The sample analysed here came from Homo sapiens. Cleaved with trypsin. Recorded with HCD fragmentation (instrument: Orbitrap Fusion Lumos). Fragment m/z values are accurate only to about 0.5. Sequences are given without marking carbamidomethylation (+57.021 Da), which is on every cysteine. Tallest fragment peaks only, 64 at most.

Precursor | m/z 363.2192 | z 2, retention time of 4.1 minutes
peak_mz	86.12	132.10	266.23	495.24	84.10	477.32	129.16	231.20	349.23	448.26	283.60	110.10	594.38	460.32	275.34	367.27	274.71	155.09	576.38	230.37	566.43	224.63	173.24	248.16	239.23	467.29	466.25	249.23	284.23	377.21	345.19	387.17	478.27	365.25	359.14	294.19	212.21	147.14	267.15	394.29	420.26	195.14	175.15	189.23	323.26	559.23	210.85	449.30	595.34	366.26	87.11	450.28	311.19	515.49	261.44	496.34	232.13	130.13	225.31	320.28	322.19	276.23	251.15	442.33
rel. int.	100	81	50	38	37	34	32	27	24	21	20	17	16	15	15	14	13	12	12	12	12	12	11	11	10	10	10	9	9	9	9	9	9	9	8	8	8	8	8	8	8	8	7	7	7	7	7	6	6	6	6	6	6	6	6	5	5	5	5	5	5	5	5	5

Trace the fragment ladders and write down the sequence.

The precursor's neutral mass is 724.424 Da, given m/z 363.2192 and charge 2+.

The y ladder begins at 19.018 (water plus a proton) and is read from the C-terminus:
y1 132.10: +113.08 = L/I
y2 231.20: +99.10 = V
y 460.32: +229.12 = tentatively D + N, or K/Q + T, order unknown
End of the y ladder to MH+: 265.11 = tentatively H + K/Q, order unknown

b series (read from the N-terminus; start 1.007, a proton):
b2 266.23: +265.22 = tentatively H + K/Q, order unknown
b3 323.26: +57.03 = G
b4 394.29: +71.03 = A
b5 495.24: +100.95 = T
b6 594.38: +99.14 = V
What remains between the final b ion and the whole peptide (MH+, less water)? 113.04 = L/I

Together the steps give [gap 265.22]GATVL, with each open stretch written as its mass. L stands for leucine or isoleucine, which have the same mass.

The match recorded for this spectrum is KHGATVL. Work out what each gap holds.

KH accounts for the 265.22 gap (calc. 265.154).
Calculated mass 724.423 Da; observed 724.424 Da.

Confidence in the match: probable, 95%
Interpreted peaks:
| m/z | ion |
|---|---|
| 132.10 | y1 |
| 231.20 | y2 |
| 460.32 | y5 |
| 266.23 | b2 |
| 323.26 | b3 |
| 394.29 | b4 |
| 495.24 | b5 |
| 594.38 | b6 |
| 442.33 | y5-H2O |
| 248.16 | b2-H2O |
| 377.21 | b4-NH3 |
| 477.32 | b5-H2O |
| 576.38 | b6-H2O |
| 86.12 | immonium L/I |
| 110.10 | immonium H |
| 496.34 | b5 M+1 |
| 595.34 | b6 M+1 |